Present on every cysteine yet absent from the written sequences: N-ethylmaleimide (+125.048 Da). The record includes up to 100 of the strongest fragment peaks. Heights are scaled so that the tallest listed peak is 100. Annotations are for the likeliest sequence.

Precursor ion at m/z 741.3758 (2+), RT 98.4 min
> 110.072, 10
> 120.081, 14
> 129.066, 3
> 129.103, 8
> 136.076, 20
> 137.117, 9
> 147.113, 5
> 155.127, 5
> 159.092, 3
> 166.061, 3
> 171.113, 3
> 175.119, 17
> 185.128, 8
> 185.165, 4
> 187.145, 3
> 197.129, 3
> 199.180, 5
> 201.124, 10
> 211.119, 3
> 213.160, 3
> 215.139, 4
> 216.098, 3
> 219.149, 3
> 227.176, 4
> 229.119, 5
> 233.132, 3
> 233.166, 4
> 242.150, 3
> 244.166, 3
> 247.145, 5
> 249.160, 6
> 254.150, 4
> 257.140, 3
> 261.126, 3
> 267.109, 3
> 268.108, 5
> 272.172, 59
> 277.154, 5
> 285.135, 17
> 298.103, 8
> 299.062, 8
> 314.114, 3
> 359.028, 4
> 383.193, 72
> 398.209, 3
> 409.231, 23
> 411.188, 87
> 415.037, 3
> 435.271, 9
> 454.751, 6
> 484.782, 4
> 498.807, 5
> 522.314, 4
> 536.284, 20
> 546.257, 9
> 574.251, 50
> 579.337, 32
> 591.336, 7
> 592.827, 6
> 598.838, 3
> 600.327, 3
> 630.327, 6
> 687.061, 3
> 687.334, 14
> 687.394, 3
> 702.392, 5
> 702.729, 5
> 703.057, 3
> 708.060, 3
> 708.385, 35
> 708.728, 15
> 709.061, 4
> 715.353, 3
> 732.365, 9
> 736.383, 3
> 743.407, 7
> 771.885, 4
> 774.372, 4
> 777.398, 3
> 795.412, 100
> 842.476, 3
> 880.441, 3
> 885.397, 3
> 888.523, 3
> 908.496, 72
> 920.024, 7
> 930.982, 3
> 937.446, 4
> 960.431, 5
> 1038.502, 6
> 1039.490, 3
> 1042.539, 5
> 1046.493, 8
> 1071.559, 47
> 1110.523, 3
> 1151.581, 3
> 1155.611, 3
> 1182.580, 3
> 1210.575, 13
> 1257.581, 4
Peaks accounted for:
175.119: y1+ +R
272.172: y2+ +P
409.231: y3+ +H
522.314: y4+ +L
579.337: y5+ +G
708.385: y6+ +E
795.412: y7+ +S
398.209: y7++
908.496: y8+ +L
454.751: y8++
1071.559: y9+ +Y
536.284: y9++
592.827: y10++ +I
298.103: b3+ +[Gln->pyro-Glu]-QAD
411.188: b4+ +I
574.251: b5+ +Y
687.334: b6+ +L
774.372: b7+ +S
960.431: b9+ +EG
1210.575: b11+ +LH
777.398: y7-H2O+
885.397: b8-H2O+
383.193: a4+
546.257: a5+
1182.580: a11+
732.365: prec-H2O++
171.113: int(GL)
201.124: int(LS)
229.119: int(DI)
249.160: int(IY-CO)
277.154: int(IY)
110.072: immonium H
136.076: immonium Y
Proposed peptide: [Gln->pyro-Glu]-QADIYLSEGLHPR, confident
Elemental formula: C66H100N18O21
Calculated monoisotopic mass: 1480.7310 Da
Intensity explained: 71%
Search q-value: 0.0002
Organism: Drosophila melanogaster
Measured neutral mass: 1480.737 Da
Stretches of unproven order: Q1-D3

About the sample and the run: The sample comes from Drosophila melanogaster. The sample: strain: S2R+; material: cells; silac mix: Hakai knockdown (heavy) vs lacZ control knockdown (light), forward. The proteins were cleaved with trypsin. Tandem mass spectra were obtained on Q Exactive Plus by means of HCD fragmentation.